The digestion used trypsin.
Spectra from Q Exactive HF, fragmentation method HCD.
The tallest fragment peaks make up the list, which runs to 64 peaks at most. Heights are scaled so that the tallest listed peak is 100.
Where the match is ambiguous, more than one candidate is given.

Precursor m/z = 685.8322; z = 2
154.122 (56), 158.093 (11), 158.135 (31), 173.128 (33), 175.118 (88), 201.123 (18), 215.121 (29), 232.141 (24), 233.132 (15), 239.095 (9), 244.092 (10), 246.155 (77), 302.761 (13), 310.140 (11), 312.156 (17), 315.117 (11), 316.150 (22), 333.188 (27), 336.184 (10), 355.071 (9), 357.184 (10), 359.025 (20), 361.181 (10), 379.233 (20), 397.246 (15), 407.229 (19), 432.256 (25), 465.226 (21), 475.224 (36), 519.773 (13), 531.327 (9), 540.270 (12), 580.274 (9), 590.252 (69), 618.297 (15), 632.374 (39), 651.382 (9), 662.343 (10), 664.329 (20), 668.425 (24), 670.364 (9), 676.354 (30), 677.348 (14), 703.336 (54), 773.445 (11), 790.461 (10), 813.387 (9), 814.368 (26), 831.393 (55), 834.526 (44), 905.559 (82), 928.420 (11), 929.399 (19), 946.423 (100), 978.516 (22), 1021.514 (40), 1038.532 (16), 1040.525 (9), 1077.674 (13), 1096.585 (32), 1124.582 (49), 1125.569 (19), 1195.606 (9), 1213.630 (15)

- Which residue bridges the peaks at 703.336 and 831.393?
  Peak-to-peak difference 128.057; matches glutamine (Q), residue mass 128.059.

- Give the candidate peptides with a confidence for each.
  - (-17.03)-QLSIDQLDNEGR - 0.99

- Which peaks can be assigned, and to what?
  [(175.118, "y1"), (232.141, "y2"), (361.181, "y3"), (475.224, "y4"), (590.252, "y5"), (703.336, "y6"), (831.393, "y7"), (946.423, "y8"), (312.156, "b3"), (540.270, "b5"), (158.093, "y1-NH3"), (813.387, "y7-H2O"), (814.368, "y7-NH3"), (928.420, "y8-H2O"), (929.399, "y8-NH3"), (407.229, "b4-H2O"), (316.150, "internal-SID")]

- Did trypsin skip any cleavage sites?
  None.

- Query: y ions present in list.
  y1, y2, y3, y4, y5, y6, y7 and y8.